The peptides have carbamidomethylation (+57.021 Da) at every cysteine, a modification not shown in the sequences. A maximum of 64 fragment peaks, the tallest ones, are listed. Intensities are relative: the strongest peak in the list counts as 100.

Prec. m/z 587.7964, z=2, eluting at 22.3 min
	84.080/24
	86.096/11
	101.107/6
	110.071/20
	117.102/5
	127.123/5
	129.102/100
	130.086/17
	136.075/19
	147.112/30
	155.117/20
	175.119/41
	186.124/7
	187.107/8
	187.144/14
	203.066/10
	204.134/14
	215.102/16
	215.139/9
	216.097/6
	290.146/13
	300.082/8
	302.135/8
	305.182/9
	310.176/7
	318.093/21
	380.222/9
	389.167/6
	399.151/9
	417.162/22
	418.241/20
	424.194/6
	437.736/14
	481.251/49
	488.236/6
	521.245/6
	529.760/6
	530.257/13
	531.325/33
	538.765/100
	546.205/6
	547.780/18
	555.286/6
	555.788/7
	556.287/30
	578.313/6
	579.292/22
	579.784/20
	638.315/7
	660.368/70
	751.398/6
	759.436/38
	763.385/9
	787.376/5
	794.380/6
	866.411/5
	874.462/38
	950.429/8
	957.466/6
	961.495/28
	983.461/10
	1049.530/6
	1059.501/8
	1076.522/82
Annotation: 84.080 is immonium K-NH3, 86.096 is immonium L/I, 101.107 is immonium K, 110.071 is immonium H, 136.075 is immonium Y, 216.097 is b2+, 310.176 is y2+, 424.194 is b4+, 638.315 is y6+, 751.398 is y7+, 794.380 is b8+
Candidate: SQAHIEAGAKY
Conf.: 0.60
Neutral mass: 1173.578 Da

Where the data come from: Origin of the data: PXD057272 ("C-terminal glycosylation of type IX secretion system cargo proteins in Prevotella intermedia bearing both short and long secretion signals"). The sample was obtained from Prevotella intermedia ATCC 25611 = DSM 20706. Conditions of this sample: strain: ATCC 25611; medium: brain-heart infusion and tryptic soy broth with hemin, vitamin K and cysteine; time: 24 h growth. enzyme=trypsin. Acquired on Orbitrap Fusion Lumos.